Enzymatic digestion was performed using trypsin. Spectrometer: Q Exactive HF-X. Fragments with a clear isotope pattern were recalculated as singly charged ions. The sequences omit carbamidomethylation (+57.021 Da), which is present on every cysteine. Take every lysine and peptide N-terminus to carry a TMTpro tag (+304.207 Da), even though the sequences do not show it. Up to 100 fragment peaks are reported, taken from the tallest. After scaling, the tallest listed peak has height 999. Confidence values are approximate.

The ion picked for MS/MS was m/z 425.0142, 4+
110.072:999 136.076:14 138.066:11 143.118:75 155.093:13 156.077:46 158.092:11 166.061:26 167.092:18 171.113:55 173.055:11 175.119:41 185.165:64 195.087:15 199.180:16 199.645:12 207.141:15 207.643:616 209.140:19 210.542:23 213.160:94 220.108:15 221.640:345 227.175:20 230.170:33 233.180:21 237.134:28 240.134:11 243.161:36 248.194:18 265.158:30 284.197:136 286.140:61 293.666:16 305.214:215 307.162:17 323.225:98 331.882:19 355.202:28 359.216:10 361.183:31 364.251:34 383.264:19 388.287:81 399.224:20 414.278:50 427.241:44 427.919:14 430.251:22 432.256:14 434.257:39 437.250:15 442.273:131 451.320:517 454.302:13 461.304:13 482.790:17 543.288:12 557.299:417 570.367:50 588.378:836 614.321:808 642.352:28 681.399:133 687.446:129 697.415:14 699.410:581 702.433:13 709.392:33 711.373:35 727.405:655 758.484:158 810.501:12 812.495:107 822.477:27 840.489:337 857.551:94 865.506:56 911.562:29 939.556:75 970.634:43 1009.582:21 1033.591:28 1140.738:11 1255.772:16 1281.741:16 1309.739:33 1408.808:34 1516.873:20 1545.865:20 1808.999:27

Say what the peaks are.
451.320 y1 +K
588.378 y2 +H
687.446 y3 +V
758.484 y4 +A
857.551 y5 +V
970.634 y6 +I
1140.738 y8 +GI
1255.772 y9 +D
442.273 b1 +H
221.640 b1++
557.299 b2 +D
614.321 b3 +G
727.405 b4 +I
840.489 b5 +I
939.556 b6 +V
570.367 y2-H2O
709.392 b4-H2O
355.202 b4-H2O++
822.477 b5-H2O
414.278 a1
699.410 a4
812.495 a5
911.562 a6
143.118 int(GI-CO)
171.113 int(GI)
173.055 int(DG)
185.165 int(IV-CO)
199.180 int(II-CO)
209.140 int(VH-CO)
213.160 int(IV)
227.175 int(II)
237.134 int(VH)
284.197 int(GII)
286.140 int(DGI)
383.264 int(GIIV)
399.224 int(DGII)
110.072 immonium H
305.214 whole tag

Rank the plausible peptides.
HDGIIVAVHK - very strong, 99%

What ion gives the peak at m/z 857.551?
The ion at m/z 857.551 is y5, corresponding to the last 5 residues (VAVHK), charge 1+.

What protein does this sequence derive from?
Ragulator complex protein LAMTOR5 (LAMTOR5, A0A9F2QZ40), residues 79 to 88.

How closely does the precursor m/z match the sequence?
The mass error is -0.3 ppm, as the calculated m/z is 425.0143.

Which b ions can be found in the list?
b1, b2, b3, b4, b5 and b6.